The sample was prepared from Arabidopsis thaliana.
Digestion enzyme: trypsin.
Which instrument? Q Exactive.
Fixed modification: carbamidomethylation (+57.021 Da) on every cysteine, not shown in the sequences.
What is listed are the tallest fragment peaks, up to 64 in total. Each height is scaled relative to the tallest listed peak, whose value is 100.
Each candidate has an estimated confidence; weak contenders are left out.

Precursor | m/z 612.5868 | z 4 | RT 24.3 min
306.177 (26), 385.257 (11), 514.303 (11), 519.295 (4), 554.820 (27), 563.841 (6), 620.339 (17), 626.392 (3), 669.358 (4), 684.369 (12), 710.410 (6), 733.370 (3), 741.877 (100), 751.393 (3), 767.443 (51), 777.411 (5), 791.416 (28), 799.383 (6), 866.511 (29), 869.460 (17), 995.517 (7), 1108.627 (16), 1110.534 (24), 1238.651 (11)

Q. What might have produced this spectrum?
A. IMKPRPVSQAMQDVVGVPEIPR (prob. 99%)

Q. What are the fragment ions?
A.
  306.18 y5++
  385.26 y3
  514.30 y4
  519.30 b9++
  554.82 b10++
  620.34 b11++
  626.39 b5
  684.37 b12++
  710.41 y6
  733.37 b13-NH3++
  741.88 b13++
  767.44 y7
  791.42 b14++
  866.51 y8
  869.46 b16++
  1108.63 b10